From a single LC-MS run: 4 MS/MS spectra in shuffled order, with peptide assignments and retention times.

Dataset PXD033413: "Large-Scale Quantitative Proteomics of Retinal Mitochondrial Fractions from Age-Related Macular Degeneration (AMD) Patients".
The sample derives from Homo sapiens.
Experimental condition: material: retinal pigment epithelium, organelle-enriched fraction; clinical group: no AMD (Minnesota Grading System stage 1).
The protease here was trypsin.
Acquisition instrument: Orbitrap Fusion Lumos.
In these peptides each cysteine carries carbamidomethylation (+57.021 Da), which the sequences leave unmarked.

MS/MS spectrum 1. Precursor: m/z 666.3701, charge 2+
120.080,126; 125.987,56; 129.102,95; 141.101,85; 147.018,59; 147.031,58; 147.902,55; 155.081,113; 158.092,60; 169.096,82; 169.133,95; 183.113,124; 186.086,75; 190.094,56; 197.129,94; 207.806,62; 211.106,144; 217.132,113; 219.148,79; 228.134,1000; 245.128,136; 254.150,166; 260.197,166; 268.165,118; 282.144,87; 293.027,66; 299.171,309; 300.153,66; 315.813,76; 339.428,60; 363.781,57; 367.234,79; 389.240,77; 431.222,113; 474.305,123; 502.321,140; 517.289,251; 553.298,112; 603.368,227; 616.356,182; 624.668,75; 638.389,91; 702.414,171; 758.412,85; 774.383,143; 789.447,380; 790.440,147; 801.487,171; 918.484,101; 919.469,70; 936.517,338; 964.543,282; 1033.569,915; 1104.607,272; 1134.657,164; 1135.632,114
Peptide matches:
* LNAPFWTIELK, confident
Annotated peaks: imm F 120.080, y1-18 129.102, AP-28 internal 141.101, NA-28 internal 158.092, AP internal 169.096, NA internal 186.086, b2-17 211.106, PF-28 internal 217.132, b2 228.134, PF internal 245.128, y2 260.197, b3-17 282.144, b3 299.171, y3 389.240, y4 502.321, y8(2+) 517.289, y5 603.368, PFWTIE internal 774.383, y6 789.447, y7 936.517, y8 1033.569, y9 1104.607
Probably mixed in: VPGLYVIDSIVR/2 at m/z 665.89, with b2 197.129, b3 254.150, b4 367.234, y4 474.305, y6 702.414, y8 964.543
Retention time: 127.4 min

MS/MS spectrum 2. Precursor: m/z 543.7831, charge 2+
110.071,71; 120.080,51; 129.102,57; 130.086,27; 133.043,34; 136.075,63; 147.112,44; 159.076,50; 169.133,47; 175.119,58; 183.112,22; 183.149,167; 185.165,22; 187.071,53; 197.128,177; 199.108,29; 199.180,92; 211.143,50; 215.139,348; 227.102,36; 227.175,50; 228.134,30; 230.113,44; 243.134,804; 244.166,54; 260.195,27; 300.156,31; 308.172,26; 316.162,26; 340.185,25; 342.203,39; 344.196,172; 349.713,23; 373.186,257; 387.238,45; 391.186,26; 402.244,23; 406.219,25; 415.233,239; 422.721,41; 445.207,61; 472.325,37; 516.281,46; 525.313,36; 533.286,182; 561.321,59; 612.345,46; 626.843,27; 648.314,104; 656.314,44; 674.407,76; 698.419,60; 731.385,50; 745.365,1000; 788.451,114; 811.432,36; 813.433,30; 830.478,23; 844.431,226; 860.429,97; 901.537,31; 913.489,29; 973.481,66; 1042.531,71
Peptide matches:
* LEVPDMNIR, confident
Annotated peaks: VP-28 internal 169.133, y1 175.119, VP internal 197.128, a2 215.139, NI internal 228.134, b2 243.134, b3 342.203, y6(2+) 373.186, y3 402.244, y7(2+) 422.721, y4 533.286, y5 648.314, y6 745.365, y7 844.431, y8 973.481
Retention time: 73.1 min

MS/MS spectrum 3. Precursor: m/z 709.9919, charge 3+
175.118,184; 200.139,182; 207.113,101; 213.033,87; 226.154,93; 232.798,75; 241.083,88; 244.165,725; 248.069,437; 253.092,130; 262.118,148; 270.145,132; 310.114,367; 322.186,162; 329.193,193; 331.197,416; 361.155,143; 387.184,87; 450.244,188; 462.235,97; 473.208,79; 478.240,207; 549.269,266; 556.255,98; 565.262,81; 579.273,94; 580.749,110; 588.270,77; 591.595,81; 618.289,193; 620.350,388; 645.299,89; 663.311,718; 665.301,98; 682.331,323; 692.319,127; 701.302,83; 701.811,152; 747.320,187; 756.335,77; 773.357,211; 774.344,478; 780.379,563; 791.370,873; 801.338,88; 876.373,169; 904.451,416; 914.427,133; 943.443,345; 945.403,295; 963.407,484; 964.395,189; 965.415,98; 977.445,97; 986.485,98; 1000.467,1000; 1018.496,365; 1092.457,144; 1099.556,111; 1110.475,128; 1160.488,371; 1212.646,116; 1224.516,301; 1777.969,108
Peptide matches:
* SCLKEEESFNIQNSMSPK, confident
Annotated peaks: y2-18 226.154, y2 244.165, b2 248.069, FN internal 262.118, y3 331.197, b3 361.155, y7-18(2+) 387.184, y4 462.235, y5 549.269, b5 618.289, y6-18 645.299, y6 663.311, y7-18 773.357, y7-17 774.344, y7 791.370, b7 876.373, y8 904.451, b8-18 945.403, b8 963.407, y9 1018.496, b9-18 1092.457, b9 1110.475, b10 1224.516
Retention time: 55.3 min

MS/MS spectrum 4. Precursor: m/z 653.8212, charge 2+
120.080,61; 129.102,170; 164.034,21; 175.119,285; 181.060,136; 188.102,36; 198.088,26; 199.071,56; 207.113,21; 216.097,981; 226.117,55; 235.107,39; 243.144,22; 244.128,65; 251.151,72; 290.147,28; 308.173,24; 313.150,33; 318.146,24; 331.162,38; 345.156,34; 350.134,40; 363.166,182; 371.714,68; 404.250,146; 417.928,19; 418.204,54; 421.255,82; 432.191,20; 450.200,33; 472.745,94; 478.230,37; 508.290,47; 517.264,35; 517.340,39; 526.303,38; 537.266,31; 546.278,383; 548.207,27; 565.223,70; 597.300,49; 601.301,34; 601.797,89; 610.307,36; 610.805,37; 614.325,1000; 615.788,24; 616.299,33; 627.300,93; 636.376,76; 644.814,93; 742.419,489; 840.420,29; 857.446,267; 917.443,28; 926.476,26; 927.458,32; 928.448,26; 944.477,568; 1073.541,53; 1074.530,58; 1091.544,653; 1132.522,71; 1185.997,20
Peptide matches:
* SQFSDKPVQDR, confident
Annotated peaks: imm F 120.080, y1 175.119, a2 188.102, b2-18 198.088, b2-17 199.071, FS-28 internal 207.113, b2 216.097, FS internal 235.107, DK internal 244.128, y2 290.147, SDK-18 internal 313.150, SDK internal 331.162, b3-18 345.156, FSD internal 350.134, b3 363.166, y6(2+) 371.714, y3 418.204, b4-18 432.191, b4 450.200, y8(2+) 472.745, FSDK internal 478.230, y9-18(2+) 537.266, y9(2+) 546.278, b5 565.223, y5-17 597.300, y10-18(2+) 601.301, y10-17(2+) 601.797, y10(2+) 610.307, y10(2+) iso1 610.805, y5 614.325, p-18(2+) 644.814, y6 742.419, y7-17 840.420, y7 857.446, y8-18 926.476, y8-17 927.458, y8 944.477, y9-18 1073.541, y9-17 1074.530, y9 1091.544, b10 1132.522
Retention time: 23.7 min